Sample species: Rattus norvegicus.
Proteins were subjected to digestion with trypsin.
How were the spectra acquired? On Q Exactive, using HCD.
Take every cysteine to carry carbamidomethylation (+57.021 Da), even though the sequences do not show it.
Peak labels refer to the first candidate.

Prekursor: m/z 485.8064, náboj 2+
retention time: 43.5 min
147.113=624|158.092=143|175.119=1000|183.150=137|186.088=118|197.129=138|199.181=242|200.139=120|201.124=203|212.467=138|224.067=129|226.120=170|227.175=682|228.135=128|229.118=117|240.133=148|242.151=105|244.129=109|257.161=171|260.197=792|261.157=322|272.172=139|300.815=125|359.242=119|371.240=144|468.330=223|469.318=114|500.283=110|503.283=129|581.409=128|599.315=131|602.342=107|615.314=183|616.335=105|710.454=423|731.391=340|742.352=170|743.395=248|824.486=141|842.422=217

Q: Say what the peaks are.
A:
y(1) +K	147.113
y(2) +N	261.157
y(4) +IE	503.283
y(5) +V	602.342
b(4)	468.330
b(5) +I	581.409
b(6) +E	710.454
b(7) +N	824.486
y(2)-NH3	244.129

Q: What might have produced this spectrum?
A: RVLVIENK (very strong)

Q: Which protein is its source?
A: Alpha-mannosidase (Man2b1, F7FG85), residues 614 to 621.

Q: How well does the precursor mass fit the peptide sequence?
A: Error +1.2 ppm vs. calculated m/z 485.8058.